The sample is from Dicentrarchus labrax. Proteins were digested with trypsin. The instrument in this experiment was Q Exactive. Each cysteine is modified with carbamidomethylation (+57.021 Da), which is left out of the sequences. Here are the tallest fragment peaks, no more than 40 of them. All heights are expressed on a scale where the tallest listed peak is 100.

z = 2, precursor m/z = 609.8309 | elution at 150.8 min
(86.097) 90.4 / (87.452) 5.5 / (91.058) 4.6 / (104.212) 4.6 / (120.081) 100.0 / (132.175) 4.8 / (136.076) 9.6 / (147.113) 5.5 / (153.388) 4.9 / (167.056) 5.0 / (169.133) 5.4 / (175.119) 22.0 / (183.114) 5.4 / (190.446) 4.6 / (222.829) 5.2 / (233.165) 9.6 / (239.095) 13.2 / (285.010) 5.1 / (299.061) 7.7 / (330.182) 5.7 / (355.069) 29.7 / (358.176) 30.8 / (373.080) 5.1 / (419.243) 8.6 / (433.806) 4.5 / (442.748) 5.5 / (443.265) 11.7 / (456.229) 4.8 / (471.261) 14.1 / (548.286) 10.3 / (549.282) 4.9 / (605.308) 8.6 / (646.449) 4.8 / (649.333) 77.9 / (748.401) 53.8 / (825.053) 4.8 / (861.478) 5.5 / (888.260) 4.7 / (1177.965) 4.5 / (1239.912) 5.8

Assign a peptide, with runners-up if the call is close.
[Gln->pyro-Glu]-QVFLVTELMR, probability 99%

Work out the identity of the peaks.
86.097: immonium L/I, 120.081: immonium F, 175.119: y1, 183.114: a2, 330.182: a3, 358.176: b3, 419.243: y3, 443.265: a4, 471.261: b4, 548.286: y4, 649.333: y5, 748.401: y6, 861.478: y7

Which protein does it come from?
Ribosomal protein S6 kinase (rps6ka1, A0A8C4DDN2), residues 581 to 590.

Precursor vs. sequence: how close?
Using the theoretical m/z of 609.8312, one obtains an error of -0.5 ppm.